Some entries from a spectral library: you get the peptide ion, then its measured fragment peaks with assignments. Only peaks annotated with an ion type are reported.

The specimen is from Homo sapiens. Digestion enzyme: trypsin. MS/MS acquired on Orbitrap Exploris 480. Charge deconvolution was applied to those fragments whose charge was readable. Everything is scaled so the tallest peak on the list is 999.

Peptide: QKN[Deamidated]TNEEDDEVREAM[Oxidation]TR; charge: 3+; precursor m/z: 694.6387
- 158.093: 17 <y1-NH3>
- 175.119: 74 <y1>
- 189.087: 19 <int(N[Deamidated]T-CO)>
- 216.098: 16 <int(TN)>
- 217.082: 17 <int(N[Deamidated]T)>
- 239.150: 259 <b2-H2O>
- 240.134: 220 <b2-NH3>
- 244.092: 11 <int(NE)>
- 257.161: 33 <b2>
- 259.139: 24 <y2-NH3>
- 276.167: 14 <y2>
- 354.177: 47 <b3-H2O>
- 355.161: 67 <b3-NH3>
- 372.188: 19 <b3>
- 407.730: 53 <y7-CH4SO 2+>
- 430.241: 20 <y4-CH4SO>
- 439.729: 75 <y7 2+>
- 456.208: 14 <b4-NH3>
- 472.251: 74 <y8-CH4SO 2+>
- 494.240: 14 <y4>
- 504.251: 91 <y8 2+>
- 529.765: 65 <y9-CH4SO 2+>
- 561.764: 65 <y9 2+>
- 587.278: 27 <b5>
- 619.279: 35 <y10 2+>
- 623.283: 12 <y5>
- 651.952: 32 <y16 3+>
- 652.292: 55 <y16 3+ 13C>
- 673.303: 17 <parent-CH4SO 3+>
- 688.636: 500 <parent-H2O 3+>
- 688.967: 999 <parent-NH3 3+>
- 716.321: 47 <b6>
- 739.313: 16 <y12-H2O 2+>
- 748.320: 47 <y12 2+>
- 762.362: 16 <y6-NH3>
- 773.342: 64 <y13-CH4SO 2+>
- 796.831: 11 <y13-NH3 2+>
- 805.341: 72 <y13 2+>
- 823.866: 171 <y14-CH4SO 2+>
- 846.861: 13 <y14-H2O 2+>
- 855.865: 175 <y14 2+>
- 881.380: 276 <y15-CH4SO 2+>
- 904.370: 18 <y15-H2O 2+>
- 904.871: 44 <y15-NH3 2+>
- 913.379: 368 <y15 2+>
- 977.429: 12 <y16 2+>
- 1057.400: 15 <b9-H2O>
Estimated confidence: 98%